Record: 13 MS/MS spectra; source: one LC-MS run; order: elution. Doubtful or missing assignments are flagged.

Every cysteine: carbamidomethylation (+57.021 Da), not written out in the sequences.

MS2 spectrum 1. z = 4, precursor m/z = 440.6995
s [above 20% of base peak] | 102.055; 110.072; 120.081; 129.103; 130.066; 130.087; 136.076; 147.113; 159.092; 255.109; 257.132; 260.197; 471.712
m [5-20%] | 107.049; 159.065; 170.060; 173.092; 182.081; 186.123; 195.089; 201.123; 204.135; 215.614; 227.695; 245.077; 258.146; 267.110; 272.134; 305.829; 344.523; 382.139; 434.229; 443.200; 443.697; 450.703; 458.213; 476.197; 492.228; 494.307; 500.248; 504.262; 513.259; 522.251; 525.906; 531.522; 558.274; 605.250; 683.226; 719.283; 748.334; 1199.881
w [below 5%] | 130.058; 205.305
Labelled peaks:
102.055: imm. E
110.072: imm. H
129.103: y1-H2O
130.087: y1-NH3
147.113: y1
159.092: imm. W
195.089: internal-GH
245.077: internal-ED
255.109: b2-NH3
260.197: y2
267.110: internal-HE
272.134: b2
443.200: y7++
458.213: b3
471.712: y8++
504.262: y4
605.250: b4
719.283: b5
748.334: y6
Peptide: DRWM(+15.99)NVGHEDDELK
Confidence: 99%
Cleavages seen: 10 of 13 | Residues the ladder does not order: D1-R2, E9-D10, D11-E12

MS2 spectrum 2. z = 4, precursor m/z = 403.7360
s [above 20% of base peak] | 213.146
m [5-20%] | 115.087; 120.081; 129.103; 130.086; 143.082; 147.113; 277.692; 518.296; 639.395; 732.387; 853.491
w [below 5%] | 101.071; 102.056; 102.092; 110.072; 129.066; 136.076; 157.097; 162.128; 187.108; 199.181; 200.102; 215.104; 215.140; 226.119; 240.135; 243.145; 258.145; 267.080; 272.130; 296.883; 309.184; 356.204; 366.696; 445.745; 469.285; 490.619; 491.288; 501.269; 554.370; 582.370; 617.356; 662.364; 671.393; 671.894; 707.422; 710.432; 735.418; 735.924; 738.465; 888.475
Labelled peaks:
102.056: imm. E
115.087: a2
129.103: y1-H2O
130.086: y1-NH3
143.082: b2
147.113: y1
200.102: b3
258.145: y2-H2O
309.184: y5++
356.204: internal-GAAR
366.696: y6++
490.619: y14+++
501.269: y4-NH3
518.296: y4
617.356: y5
671.393: y12++
671.894: y12++ isotope
707.422: b8-NH3
732.387: y6
735.418: y14++
735.924: y14++ isotope
888.475: y8
Peptide: AAGAARIIGVDVNKEK
Confidence: 99%
Cleavages seen: 8 of 15 | Residues the ladder does not order: A5-I8, G9-V10, N13-E15

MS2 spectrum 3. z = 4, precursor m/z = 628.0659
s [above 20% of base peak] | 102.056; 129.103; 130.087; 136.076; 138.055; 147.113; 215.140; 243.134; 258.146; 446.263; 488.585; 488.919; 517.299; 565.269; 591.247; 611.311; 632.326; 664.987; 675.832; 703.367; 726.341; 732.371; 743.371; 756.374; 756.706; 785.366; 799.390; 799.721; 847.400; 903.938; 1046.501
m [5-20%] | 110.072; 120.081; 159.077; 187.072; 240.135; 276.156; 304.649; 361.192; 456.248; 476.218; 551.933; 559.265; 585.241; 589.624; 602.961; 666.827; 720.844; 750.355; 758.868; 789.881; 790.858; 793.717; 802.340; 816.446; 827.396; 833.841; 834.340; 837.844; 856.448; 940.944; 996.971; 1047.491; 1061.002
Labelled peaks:
102.056: imm. E
110.072: imm. H
129.103: y1-H2O
130.087: y1-NH3
147.113: y1
159.077: internal-AN(+0.98)-CO
187.072: internal-AN(+0.98)
215.140: a2
243.134: b2
258.146: y2-H2O
276.156: y2
446.263: y4
488.585: b12+++
488.919: b12+++ isotope
517.299: y5
551.933: y15+++
565.269: b14+++
589.624: y16+++
602.961: b15+++
611.311: b5-NH3
632.326: y6
664.987: b17+++
703.367: y7
726.341: b6-NH3
732.371: b12++
743.371: b6
750.355: y14-NH3++
756.374: y20+++
756.706: y20+++ isotope
758.868: y14++
789.881: b13++
799.390: y21+++
799.721: y21+++ isotope
816.446: y8
827.396: y15++
847.400: b14++
856.448: b7
903.938: b15++
996.971: b17++
1046.501: y10
1061.002: b19++
Peptide: IETQRDIHQRAN(+0.98)DDLADAGLEK
Confidence: 60%
Other contenders: IETQRDIHQ(+0.98)RANDDLADAGLEK, probability 35%

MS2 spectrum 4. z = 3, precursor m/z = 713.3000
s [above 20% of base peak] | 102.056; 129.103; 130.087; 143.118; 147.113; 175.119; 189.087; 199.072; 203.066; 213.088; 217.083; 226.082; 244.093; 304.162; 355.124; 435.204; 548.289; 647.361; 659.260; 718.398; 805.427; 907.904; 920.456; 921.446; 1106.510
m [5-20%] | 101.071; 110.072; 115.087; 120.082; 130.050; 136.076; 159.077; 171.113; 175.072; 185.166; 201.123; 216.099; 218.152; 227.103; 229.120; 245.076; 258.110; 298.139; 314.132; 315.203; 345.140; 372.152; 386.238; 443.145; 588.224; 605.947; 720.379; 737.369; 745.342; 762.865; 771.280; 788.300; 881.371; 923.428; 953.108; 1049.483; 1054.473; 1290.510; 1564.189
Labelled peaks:
101.071: imm. Q
102.056: imm. E
143.118: internal-AV-CO
159.077: internal-SA
171.113: internal-AV
175.072: internal-DS-CO
175.119: y1
189.087: a2
199.072: b2-H2O
203.066: internal-DS
216.099: internal-QD-CO
217.083: b2
244.093: internal-QD
245.076: internal-EN(+0.98)
258.110: internal-EQ
304.162: y2
345.140: b3
372.152: internal-QDQ
435.204: y3
443.145: b4-NH3
548.289: y4
588.224: b5
647.361: y5
659.260: b6
718.398: y6
771.280: b7-NH3
788.300: b7
805.427: y7
920.456: y8
1049.483: y9
1106.510: y10
Peptide: SEQDQAEN(+0.98)EGEDSAVLMER
Confidence: 95%
Cleavages seen: 15 of 18 | Residues the ladder does not order: S1-E2, D4-Q5, N8-E9

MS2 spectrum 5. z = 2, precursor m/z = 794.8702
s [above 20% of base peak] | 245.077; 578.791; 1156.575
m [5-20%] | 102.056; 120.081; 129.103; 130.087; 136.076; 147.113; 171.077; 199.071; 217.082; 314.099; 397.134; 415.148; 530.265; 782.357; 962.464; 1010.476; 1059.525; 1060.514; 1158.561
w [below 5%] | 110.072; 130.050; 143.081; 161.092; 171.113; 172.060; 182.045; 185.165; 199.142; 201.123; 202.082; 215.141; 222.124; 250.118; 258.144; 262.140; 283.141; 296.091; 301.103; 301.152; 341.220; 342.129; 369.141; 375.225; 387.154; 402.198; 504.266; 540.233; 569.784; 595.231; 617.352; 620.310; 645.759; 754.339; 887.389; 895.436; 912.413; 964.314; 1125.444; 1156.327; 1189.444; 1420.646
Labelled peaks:
102.056: imm. E
129.103: y1-H2O
130.087: y1-NH3
147.113: y1
217.082: a2
245.077: b2
262.140: y2
314.099: b3-H2O
375.225: y3
415.148: b4-H2O
504.266: y4
530.265: y9++
540.233: internal-PPSEE
569.784: y10-H2O++
578.791: y10++
617.352: y5
620.310: y11-H2O++
962.464: y8
1059.525: y9
1156.575: y10
Peptide: N(+0.98)ESTPPSEELELDK
Confidence: 99%
Cleavages seen: 9 of 13 | Residues the ladder does not order: N1-E2, S3-T4, S7-E9

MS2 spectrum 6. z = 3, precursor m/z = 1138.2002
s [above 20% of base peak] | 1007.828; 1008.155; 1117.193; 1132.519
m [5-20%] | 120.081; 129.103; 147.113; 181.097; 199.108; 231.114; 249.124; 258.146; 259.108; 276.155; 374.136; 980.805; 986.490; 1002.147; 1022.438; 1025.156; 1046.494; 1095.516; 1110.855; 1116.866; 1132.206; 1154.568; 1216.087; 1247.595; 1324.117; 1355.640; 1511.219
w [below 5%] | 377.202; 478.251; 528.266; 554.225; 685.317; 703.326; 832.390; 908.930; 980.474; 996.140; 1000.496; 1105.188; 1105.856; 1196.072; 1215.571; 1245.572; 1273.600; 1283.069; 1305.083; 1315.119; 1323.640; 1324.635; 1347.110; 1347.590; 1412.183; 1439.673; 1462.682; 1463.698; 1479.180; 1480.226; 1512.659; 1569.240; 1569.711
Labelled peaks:
120.081: imm. F
129.103: y1-H2O
147.113: y1
231.114: y4-NH3++
249.124: a2
258.146: y2-H2O
259.108: b2-H2O
276.155: y2
374.136: b3-H2O
377.202: y3
478.251: y4
528.266: internal-PTITD
685.317: b6-H2O
703.326: b6
1116.866: prec-CH4SO+++
1117.193: prec-CH4SO+++ isotope
1132.206: prec-H2O+++
1132.519: prec-NH3+++
1196.072: b21++
1247.595: y22++
1273.600: b23-NH3++
1305.083: y23++
1323.640: y24-CH4SO++
1347.110: y24-NH3++
1355.640: y24++
1412.183: y25++
1462.682: y26++
1511.219: y27++
1569.240: b28++
Peptide: EFDPTITDASLSLPSRRM(+15.99)QNDTAENETTEK
Confidence: 90%
Cleavages seen: 11 of 29 | Residues the ladder does not order: E1-D3, A9-D21, T22-E26

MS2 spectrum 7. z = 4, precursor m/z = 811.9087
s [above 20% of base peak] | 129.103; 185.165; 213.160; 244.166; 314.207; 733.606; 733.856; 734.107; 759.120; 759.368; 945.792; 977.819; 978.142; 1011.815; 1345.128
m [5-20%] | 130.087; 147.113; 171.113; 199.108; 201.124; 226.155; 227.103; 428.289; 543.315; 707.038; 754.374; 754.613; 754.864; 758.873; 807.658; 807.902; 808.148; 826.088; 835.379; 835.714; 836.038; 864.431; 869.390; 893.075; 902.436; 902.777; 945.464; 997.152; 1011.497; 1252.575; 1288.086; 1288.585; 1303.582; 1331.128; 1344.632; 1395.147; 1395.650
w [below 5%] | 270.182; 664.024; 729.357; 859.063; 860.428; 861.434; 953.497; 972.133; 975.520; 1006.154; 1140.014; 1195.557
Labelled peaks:
129.103: y1-H2O
130.087: y1-NH3
147.113: y1
185.165: a2
213.160: b2
226.155: y2-H2O
244.166: y2
314.207: b3
428.289: y4
543.315: y5
733.606: y26++++
733.856: y26++++ isotope
734.107: y26++++ 2nd isotope
754.374: b13-H2O++
754.864: b13-NH3++
758.873: y27++++
759.120: y27++++ isotope
759.368: y27++++ 2nd isotope
807.658: prec-NH3++++
807.902: prec-NH3++++ isotope
808.148: prec-NH3++++ 2nd isotope
860.428: y16++
902.436: y24+++
902.777: y24+++ isotope
945.464: y25+++
945.792: y25+++ isotope
953.497: y9
977.819: y26+++
1011.497: y27+++
1344.632: y24-NH3++
1345.128: y24-NH3++ isotope
Peptide: LVTPEDDELDELRPGQRQAEPTPDDALPK
Confidence: 90%
Cleavages seen: 10 of 28 | Residues the ladder does not order: L1-V2, D6-R13, P14-E20, P21-D24, A26-L27

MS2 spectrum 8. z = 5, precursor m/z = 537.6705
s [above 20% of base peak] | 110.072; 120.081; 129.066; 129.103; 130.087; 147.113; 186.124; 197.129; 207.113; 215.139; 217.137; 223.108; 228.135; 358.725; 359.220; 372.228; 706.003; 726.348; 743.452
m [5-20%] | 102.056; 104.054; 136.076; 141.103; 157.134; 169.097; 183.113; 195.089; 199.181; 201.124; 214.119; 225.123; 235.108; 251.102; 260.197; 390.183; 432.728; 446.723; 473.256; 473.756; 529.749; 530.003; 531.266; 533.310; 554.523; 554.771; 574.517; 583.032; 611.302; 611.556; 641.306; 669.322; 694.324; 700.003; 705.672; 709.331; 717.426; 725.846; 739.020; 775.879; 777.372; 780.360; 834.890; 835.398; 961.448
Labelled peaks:
102.056: a1
110.072: imm. H
120.081: imm. F
129.103: y1-H2O
130.087: y1-NH3
147.113: y1
215.139: a2
225.123: b2-H2O
260.197: y2
359.220: y6++
473.756: y8++
531.266: y9++
641.306: y16+++
669.322: y11++
706.003: y18+++
717.426: y6
726.348: y12++
739.020: y19+++
775.879: y13++
835.398: y14-H2O++
961.448: y16++
Peptide: EIINVGHSFHVNFEDNDN(+0.98)RSVLK
Confidence: 85%
Other contenders: EIINVGHSFHVNFEDN(+0.98)DNRSVLK, probability 10%
Cleavages seen: 11 of 22 | Residues the ladder does not order: E1-N4, G6-H7, S8-H10, F13-E14, N16-D17, N18-V21

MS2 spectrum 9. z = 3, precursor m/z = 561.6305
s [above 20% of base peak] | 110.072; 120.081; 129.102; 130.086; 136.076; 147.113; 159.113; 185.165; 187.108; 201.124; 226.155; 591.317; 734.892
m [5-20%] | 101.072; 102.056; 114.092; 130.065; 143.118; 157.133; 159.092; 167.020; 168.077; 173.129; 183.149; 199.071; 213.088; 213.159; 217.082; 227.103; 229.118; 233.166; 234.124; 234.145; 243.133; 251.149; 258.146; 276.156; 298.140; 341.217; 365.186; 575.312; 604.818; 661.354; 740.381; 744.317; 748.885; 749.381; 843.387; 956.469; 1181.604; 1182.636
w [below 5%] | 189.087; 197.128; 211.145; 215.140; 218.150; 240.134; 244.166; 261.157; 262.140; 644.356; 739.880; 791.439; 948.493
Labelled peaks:
102.056: imm. E
129.102: y1-H2O
130.086: y1-NH3
136.076: imm. Y
147.113: y1
159.113: a2
187.108: b2
234.145: y2
298.140: b3-H2O
365.186: y3
591.317: y10++
739.880: y13-H2O++
740.381: y13-NH3++
744.317: y6
748.885: y13++
749.381: y13++ isotope
843.387: y7
956.469: y8
1181.604: y10
Peptide: SVESVPKLVSEYMSK
Confidence: 99%
Cleavages seen: 8 of 14 | Residues the ladder does not order: S1-V2, E3-V5, P6-K7, S10-Y12

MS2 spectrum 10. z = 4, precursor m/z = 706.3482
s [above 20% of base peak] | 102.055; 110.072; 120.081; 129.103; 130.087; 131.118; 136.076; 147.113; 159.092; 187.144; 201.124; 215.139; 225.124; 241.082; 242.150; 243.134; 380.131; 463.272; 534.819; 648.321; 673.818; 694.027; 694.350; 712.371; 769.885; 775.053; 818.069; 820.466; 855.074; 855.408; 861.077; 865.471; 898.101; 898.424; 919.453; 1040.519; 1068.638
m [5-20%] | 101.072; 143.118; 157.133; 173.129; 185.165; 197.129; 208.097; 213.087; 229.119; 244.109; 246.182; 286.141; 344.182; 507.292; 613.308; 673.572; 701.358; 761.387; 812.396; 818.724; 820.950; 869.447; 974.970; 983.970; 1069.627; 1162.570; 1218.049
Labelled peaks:
101.072: imm. Q
102.055: imm. E
120.081: imm. F
129.103: y1-H2O
130.087: y1-NH3
147.113: y1
159.092: imm. W
197.129: y3++
201.124: internal-LN(+0.98)-CO
213.087: internal-PD
215.139: internal-LE-CO
225.124: b2-NH3
229.119: internal-LN(+0.98)
242.150: b2
243.134: internal-LE
244.109: internal-GW
246.182: y2
286.141: internal-LN(+0.98)G
507.292: y4
613.308: y16+++
694.027: y18+++
701.358: y6-H2O
712.371: y12++
769.885: y13++
775.053: y20+++
818.069: y21+++
861.077: y22+++
919.453: y16++
974.970: y17-H2O++
983.970: y17++
1040.519: y18++
Peptide: LQEEGWLEGELN(+0.98)GRRGMFPDNFVK
Confidence: 99%
Cleavages seen: 12 of 23 | Residues the ladder does not order: L1-Q2, G5-W6, G9-L11, G13-D20

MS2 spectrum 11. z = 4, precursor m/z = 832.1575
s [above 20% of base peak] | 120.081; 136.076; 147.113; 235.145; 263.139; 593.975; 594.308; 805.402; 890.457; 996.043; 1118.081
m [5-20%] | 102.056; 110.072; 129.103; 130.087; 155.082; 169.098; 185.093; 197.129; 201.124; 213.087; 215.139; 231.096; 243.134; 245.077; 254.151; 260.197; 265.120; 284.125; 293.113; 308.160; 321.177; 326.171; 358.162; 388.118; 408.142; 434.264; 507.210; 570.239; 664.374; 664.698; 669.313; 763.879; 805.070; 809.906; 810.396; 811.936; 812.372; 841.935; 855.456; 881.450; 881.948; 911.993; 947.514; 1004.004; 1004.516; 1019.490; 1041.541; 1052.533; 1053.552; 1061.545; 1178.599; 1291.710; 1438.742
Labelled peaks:
102.056: a1
110.072: imm. H
120.081: imm. F
129.103: y1-H2O
130.087: y1-NH3
136.076: imm. Y
147.113: y1
155.082: internal-PG
197.129: internal-TI-H2O
201.124: internal-VT
213.087: b2-H2O
215.139: internal-TI
231.096: b2
243.134: internal-IE
245.077: internal-ED
254.151: internal-PGV
321.177: y3
326.171: b3-H2O
358.162: internal-IED
434.264: y4
570.239: b5-H2O
593.975: y16+++
594.308: y16+++ isotope
669.313: b6-H2O
763.879: y13++
841.935: y15++
881.450: y16-H2O++
881.948: y16-NH3++
890.457: y16++
1004.004: y18++
1052.533: y19-NH3++
Peptide: ETIEDVEEM(+15.99)LNNLPGVTSVHSRFYDLSSK
Confidence: 90%
Cleavages seen: 8 of 28 | Residues the ladder does not order: E1-T2, I3-N11, N12-L13, G15-V16, T17-D25

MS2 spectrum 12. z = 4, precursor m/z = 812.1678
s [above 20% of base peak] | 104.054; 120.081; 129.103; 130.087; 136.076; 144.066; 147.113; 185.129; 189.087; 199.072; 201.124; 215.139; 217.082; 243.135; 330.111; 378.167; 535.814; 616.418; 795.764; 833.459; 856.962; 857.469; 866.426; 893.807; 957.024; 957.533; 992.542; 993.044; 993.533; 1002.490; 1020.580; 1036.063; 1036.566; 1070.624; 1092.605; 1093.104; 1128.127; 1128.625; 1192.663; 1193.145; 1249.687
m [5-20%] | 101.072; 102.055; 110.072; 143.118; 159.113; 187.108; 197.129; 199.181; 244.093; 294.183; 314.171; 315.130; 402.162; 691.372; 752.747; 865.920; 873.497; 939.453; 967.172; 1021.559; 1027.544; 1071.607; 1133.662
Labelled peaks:
101.072: imm. Q
102.055: imm. E
104.054: imm. M
129.103: y1-H2O
130.087: y1-NH3
147.113: y1
189.087: a2
199.072: b2-H2O
217.082: b2
314.171: internal-ALE
315.130: internal-DQA
330.111: b3-H2O
402.162: internal-SDQA
535.814: y9++
616.418: y5
691.372: y12-NH3++
856.962: y15++
857.469: y15++ isotope
957.024: y17++
957.533: y17++ isotope
992.542: y18++
993.044: y18++ isotope
1027.544: y19-NH3++
1036.063: y19++
1036.566: y19++ isotope
1070.624: y9
1092.605: y20++
1093.104: y20++ isotope
1128.127: y21++
1128.625: y21++ isotope
1192.663: y22++
Peptide: DTMSDQALEALSASLGTRQAEPELDLRSIK
Confidence: 90%
Cleavages seen: 11 of 29 | Residues the ladder does not order: D1-T2, M3-L8, S14-L15, G16-E21, P22-D25, L26-I29

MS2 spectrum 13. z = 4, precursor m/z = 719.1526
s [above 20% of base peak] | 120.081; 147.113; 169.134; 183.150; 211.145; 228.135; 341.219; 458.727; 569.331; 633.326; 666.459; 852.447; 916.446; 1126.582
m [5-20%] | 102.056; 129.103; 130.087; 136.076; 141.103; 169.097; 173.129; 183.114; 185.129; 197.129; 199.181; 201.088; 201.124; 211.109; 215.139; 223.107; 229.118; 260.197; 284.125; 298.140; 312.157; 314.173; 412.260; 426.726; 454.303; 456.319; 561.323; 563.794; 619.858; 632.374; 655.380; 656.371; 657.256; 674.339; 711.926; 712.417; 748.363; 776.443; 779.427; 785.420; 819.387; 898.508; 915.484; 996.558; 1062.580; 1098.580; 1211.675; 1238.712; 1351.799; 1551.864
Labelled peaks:
102.056: imm. E
129.103: y1-H2O
130.087: y1-NH3
141.103: internal-PA-CO
147.113: y1
169.097: internal-PA
169.134: internal-PV-CO
183.150: internal-PL-CO
185.129: internal-IA
197.129: internal-PV
201.088: internal-AE
211.109: b2-NH3
211.145: internal-PL
228.135: b2
260.197: y2
284.125: internal-PAD
298.140: internal-AEP
314.173: internal-IAE
341.219: b3
412.260: internal-NLIA
426.726: y8-CH4SO++
454.303: b4
458.727: y8++
561.323: b10-H2O++
563.794: y10++
569.331: y5-CH4SO
619.858: b11++
633.326: y5
657.256: internal-PADPM(+15.99)E
711.926: b13++
748.363: y6
776.443: b14++
819.387: y7
852.447: y8-CH4SO
916.446: y8
1062.580: y10-CH4SO
1126.582: y10
1238.712: b11
1351.799: b12
1551.864: b14
Peptide: LNLIAELESRVLAEPVPLPADPM(+15.99)ELK
Confidence: 99%
Cleavages seen: 14 of 25 | Residues the ladder does not order: L1-N2, A5-V11, P15-V16, P17-L18, P22-E24

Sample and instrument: The sample originates from Homo sapiens. The protease used was trypsin. The spectra were recorded with HCD fragmentation.